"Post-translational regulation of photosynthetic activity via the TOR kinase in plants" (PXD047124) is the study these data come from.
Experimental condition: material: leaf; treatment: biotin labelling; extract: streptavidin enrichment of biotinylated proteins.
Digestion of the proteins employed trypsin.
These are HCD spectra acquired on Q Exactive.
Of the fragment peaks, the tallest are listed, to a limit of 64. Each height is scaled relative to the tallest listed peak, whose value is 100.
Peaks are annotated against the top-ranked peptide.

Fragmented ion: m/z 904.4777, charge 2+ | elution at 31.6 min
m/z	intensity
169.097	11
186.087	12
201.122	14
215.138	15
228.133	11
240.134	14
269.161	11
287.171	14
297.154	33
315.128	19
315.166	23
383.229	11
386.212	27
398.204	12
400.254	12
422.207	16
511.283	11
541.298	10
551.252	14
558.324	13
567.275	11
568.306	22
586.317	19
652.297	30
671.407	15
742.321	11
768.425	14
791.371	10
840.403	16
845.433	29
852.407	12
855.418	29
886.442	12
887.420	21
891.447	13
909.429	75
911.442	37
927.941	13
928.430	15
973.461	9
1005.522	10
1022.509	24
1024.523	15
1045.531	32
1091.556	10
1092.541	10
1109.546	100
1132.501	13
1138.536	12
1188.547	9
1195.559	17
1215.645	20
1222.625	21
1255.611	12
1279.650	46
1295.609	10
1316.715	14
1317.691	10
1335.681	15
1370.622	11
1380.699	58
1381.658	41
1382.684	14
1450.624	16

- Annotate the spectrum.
  422.207  y3 +M[Oxidation]QK
551.252  y4 +E
652.297  y5 +T
852.407  y7 +TV
909.429  y8 +G
1022.509  y9 +I
1109.546  y10 +S
1222.625  y11 +I
1279.650  y12 +G
1380.699  y13 +T
228.133  b3 +IGG
315.166  b4 +S
586.317  b7 +LTG
845.433  y8-CH4SO
1215.645  y12-CH4SO
297.154  b4-H2O
511.283  b6-H2O
568.306  b7-H2O
768.425  b9-H2O
287.171  a4
558.324  a7
201.122  internal SL
215.138  internal LT

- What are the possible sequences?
  #1 IGGSLTGISIGTVTEM[Oxidation]QK, probability 99%

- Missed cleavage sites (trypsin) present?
  None present.